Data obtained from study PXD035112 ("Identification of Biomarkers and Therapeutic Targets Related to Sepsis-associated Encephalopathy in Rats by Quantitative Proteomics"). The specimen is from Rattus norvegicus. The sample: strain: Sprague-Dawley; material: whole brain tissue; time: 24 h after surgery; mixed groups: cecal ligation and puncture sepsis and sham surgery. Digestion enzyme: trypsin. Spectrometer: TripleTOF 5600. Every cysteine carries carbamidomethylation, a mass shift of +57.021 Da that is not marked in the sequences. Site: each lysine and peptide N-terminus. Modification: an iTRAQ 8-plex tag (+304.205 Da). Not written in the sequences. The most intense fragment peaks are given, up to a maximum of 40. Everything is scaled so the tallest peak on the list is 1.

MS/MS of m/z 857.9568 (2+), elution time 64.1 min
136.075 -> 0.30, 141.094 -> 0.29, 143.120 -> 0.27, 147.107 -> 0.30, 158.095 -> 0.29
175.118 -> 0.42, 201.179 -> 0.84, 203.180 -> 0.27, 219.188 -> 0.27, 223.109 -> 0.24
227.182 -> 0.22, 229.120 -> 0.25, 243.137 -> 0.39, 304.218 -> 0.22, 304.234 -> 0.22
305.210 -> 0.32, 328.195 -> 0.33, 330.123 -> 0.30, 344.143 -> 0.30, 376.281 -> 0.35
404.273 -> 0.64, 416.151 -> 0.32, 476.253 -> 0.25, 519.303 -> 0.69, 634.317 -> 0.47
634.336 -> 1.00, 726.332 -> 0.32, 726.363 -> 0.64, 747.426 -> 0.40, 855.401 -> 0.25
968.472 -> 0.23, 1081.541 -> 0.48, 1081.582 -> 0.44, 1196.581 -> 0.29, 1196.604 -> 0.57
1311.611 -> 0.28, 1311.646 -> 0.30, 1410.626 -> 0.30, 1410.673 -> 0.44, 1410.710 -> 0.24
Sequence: VDDLLESYMGIR - confident
Calculated mass: 1713.8914 Da
Mass error: +4.4 ppm
Intensity explained: 47%
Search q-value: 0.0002
Observed mass: 1713.899 Da
Fragment ions:
Imm-Y 136.08
y1-NH3 158.10
y1 175.12
internal DL 229.12
intact tag 305.21
y3-NH3 328.20
internal DDL 344.14
a1 376.28
b2 519.30
b3 634.34
y6 726.36
b4 747.43
y7 855.40
y8 968.47
y9 1081.58
y10 1196.60
y11 1311.61